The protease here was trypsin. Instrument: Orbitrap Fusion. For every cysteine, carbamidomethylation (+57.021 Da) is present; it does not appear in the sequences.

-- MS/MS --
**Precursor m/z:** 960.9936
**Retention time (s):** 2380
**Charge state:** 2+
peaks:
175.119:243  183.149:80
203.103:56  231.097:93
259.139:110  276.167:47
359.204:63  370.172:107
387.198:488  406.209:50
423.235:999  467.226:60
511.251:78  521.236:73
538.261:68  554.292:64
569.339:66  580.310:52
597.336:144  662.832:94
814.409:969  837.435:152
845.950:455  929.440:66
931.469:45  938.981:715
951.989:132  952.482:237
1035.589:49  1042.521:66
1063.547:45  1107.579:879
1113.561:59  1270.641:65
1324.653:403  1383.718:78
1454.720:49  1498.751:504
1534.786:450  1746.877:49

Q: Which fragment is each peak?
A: 175.119 y1 +R | 276.167 y2 +T | 423.235 y3 +F | 538.261 y4 +D | 814.409 y6 +YI | 929.440 y7 +D | 1042.521 y8 +L | 1113.561 y9 +A | 1324.653 y11 +PN | 662.832 y11^2 | 1534.786 y13 +PI | 845.950 y14^2 +R | 231.097 b2 +TE | 387.198 b3 +R | 597.336 b5 +PI | 1107.579 b10 | 554.292 b10^2 | 1270.641 b11 +Y | 1383.718 b12 +I | 1498.751 b13 +D | 1746.877 b15 +FT | 259.139 y2-NH3 | 406.209 y3-NH3 | 521.236 y4-NH3 | 837.435 y14-NH3^2 | 370.172 b3-NH3 | 467.226 b4-NH3 | 580.310 b5-NH3 | 203.103 a2 | 359.204 a3 | 569.339 a5 | 951.989 precursor-H2O^2 | 952.482 precursor-NH3^2 | 511.251 internal PNALD

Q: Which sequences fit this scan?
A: TERPIPNALDYIDFTR
How sure: 0.99

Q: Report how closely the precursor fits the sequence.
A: Theoretical m/z 960.9943; mass error -0.8 ppm.